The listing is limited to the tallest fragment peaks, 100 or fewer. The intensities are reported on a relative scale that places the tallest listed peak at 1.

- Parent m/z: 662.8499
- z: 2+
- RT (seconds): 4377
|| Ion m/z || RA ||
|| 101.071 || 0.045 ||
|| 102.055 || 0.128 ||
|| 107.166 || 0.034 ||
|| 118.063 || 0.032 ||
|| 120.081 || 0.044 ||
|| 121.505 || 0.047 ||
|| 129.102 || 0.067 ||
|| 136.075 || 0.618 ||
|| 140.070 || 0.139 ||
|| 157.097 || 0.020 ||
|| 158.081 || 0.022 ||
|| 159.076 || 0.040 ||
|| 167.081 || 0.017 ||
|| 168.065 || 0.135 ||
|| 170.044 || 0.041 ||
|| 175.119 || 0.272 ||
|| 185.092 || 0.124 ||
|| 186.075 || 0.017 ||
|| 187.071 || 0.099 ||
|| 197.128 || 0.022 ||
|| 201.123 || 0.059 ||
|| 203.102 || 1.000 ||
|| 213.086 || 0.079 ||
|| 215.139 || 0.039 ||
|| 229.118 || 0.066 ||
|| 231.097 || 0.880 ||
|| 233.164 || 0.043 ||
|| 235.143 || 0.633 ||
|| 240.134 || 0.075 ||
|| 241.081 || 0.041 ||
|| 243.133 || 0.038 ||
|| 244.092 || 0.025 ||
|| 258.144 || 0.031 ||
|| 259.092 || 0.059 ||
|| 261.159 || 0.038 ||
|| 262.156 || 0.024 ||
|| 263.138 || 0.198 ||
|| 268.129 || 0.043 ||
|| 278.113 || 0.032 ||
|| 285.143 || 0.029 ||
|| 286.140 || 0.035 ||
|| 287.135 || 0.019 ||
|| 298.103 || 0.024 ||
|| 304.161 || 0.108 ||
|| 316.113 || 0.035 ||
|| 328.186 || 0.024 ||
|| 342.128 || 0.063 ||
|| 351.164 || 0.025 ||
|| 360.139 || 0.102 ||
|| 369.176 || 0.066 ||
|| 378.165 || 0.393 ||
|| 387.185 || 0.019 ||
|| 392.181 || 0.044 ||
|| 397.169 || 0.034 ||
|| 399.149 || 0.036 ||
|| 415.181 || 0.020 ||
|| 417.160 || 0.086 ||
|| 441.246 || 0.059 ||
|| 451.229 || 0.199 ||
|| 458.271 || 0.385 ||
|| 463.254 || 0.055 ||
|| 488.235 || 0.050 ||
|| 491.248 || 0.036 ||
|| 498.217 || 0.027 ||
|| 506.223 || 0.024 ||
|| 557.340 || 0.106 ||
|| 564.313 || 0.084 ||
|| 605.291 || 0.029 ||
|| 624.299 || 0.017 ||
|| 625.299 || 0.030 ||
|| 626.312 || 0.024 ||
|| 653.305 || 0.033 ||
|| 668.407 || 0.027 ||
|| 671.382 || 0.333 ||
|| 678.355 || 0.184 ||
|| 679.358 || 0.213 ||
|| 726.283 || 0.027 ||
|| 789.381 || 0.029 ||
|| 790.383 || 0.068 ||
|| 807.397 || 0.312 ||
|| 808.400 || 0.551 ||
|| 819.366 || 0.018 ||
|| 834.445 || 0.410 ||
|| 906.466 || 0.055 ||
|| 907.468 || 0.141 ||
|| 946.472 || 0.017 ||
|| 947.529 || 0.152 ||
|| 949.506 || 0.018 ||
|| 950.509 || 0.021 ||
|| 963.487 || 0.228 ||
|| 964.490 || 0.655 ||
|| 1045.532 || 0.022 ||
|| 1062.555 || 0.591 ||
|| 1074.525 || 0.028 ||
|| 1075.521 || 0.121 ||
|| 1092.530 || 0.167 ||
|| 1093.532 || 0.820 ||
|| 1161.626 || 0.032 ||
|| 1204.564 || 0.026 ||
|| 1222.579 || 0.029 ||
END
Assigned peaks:
175.119 y1
458.271 y4
557.340 y5
671.382 y6
834.445 y7
947.529 y8
1062.555 y9
1161.626 y10
263.138 b2
378.165 b3
491.248 b4
441.246 y4-NH3
946.472 b8-H2O
1045.532 b9-H2O
235.143 a2
463.254 a4
328.186 int VDL
392.181 int DLY
506.223 int DLYN
136.075 imm. Y
Interpretation: YVDLYNVPVSR - 0.99
Modifications: none
Formula: C61H93N15O18
Monoisotopic mass: 1323.6823 Da
Precursor error: +2.2 ppm
Intensity explained: 34%
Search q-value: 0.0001
Likely also present: TEEGVENLFER (2+, m/z 661.81): b2 231.097, y2 304.161, b3 360.139, b4 417.160, y3 451.229, y4 564.313, y5 678.355, y6 807.397, y7 906.466, y8 963.487, y9 1092.530

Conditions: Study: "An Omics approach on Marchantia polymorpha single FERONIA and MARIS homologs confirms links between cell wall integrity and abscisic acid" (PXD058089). The sample was prepared from Marchantia polymorpha. Sample details: run type: fraction series; material: thallus with rhizoids; pooled conditions: Tak-1, Tak-2, Mpfer-1, Mpmri-1; extract: strong cation exchange fractionation; fraction: SCX fraction 5. The peptides result from digestion with trypsin. MS instrument: Q Exactive Plus | fragmentation: HCD.